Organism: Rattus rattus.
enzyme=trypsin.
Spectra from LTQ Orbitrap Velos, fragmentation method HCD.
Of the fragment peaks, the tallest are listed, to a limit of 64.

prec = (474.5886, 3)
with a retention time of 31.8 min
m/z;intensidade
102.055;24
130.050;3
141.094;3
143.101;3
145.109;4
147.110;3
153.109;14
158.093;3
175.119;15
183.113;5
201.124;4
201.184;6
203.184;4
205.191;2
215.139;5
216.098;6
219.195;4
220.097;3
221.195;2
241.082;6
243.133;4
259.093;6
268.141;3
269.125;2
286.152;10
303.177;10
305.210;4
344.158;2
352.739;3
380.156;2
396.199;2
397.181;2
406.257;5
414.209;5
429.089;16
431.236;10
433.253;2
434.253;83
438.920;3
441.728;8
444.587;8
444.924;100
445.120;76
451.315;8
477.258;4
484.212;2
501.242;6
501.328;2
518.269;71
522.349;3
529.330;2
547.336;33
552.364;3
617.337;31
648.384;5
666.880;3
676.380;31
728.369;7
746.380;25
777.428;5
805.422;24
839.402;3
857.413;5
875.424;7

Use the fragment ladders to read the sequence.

A precursor at m/z 474.5886 with charge 3+ means a neutral mass of 1420.744 Da.

Start at 19.018 (water plus a proton) and follow the y series from the C-terminus:
y1 175.119: +156.101 = R
y2 303.177: +128.058 = Q
y3 431.236: +128.059 = Q
y4 518.269: +87.033 = S
y5 617.337: +99.068 = V
y6 746.380: +129.043 = E
y7 875.424: +129.044 = E
Whole peptide (MH+) minus the last y ion: 546.33 = a gap consistent with E + L/I, after taking off the terminal +304.21

The b series is read from the N-terminus and starts from a proton (1.007):
b1 434.253: +433.246 = E with the terminal +304.21
b2 547.336: +113.083 = L/I
b3 676.380: +129.044 = E
b4 805.422: +129.042 = E

The matched sequence, [iTRAQ8plex]-ELEEVSQQR, has a theoretical mass of 1420.746 Da. The mass differences alone cannot distinguish L from I.

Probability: 99%
What each peak is: 102.055 immonium E; 158.093 y1-NH3; 175.119 y1; 215.139 internal LE-CO; 216.098 internal SQ; 241.082 internal EE-H2O; 243.133 internal LE; 259.093 internal EE; 286.152 y2-NH3; 303.177 y2; 305.210 cleaved tag; 344.158 internal SQQ; 406.257 a1; 414.209 y3-NH3; 431.236 y3; 434.253 b1; 501.242 y4-NH3; 518.269 y4; 529.330 b2-H2O; 547.336 b2; 617.337 y5; 648.384 a3; 676.380 b3; 728.369 y6-H2O; 746.380 y6; 777.428 a4; 805.422 b4; 857.413 y7-H2O; 875.424 y7